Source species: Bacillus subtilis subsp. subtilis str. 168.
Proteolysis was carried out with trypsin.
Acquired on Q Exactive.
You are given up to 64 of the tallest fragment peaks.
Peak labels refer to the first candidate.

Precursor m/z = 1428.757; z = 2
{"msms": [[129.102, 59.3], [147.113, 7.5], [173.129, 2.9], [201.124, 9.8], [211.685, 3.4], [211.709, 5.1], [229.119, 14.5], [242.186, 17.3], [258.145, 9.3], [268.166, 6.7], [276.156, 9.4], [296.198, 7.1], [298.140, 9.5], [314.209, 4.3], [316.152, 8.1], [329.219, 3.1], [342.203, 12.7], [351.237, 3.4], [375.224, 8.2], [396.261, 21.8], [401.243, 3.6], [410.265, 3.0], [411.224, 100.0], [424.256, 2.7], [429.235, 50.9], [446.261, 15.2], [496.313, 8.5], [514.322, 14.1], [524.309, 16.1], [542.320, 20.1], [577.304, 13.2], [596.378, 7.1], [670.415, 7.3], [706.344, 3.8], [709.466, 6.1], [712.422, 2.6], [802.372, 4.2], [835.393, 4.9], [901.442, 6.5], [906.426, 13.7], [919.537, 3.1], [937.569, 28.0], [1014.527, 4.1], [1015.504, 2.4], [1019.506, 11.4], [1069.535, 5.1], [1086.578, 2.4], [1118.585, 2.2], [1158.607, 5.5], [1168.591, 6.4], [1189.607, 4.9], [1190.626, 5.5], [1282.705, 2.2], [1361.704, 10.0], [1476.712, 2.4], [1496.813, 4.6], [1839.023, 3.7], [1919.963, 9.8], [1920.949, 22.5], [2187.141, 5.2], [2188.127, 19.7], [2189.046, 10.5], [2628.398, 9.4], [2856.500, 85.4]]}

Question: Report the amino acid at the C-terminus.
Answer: K, that is, lysine.

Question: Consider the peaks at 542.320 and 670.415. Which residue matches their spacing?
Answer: The distance between the peaks is 128.095, which fits the residue mass of lysine (K), 128.095.

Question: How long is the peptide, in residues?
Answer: Residues: 27.

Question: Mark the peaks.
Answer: y1+ (147.113) | y2+ (276.156) | y3+ (375.224) | y4+ (446.261) | y5+ (577.304) | y6+ (706.344) | y7+ (835.393) | y8+ (906.426) | y9+ (1019.506) | y10+ (1118.585) | y11+ (1189.607) | y13+ (1361.704) | y14+ (1476.712) | y18+ (1919.963) | y25+ (2628.398) | b2+ (229.119) | b3+ (342.203) | b4+ (429.235) | b5+ (542.320) | b6+ (670.415) | b9+ (937.569) | y1-H2O+ (129.102) | y2-H2O+ (258.145) | b4-H2O+ (411.224) | b5-H2O+ (524.309) | a2+ (201.124) | a3+ (314.209) | a4+ (401.243) | a5+ (514.322) | precursor+ (2856.500) | internal LK (242.186) | internal PGL (268.166) | internal DLS-H2O (298.140) | internal DLS (316.152) | internal SLK (329.219) | internal LKPG (396.261)

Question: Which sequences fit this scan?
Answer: IDLSLKPGLPAFQDTAAVLAEEMAVEK [0.99]

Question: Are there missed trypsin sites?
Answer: Count: 0.

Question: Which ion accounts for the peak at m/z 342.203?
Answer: You are looking at b3+ at m/z 342.203, which corresponds to the first 3 residues (IDL), charge 1+.

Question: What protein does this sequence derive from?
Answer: D-ribose pyranase (rbsD, P36946), residues 40 to 66.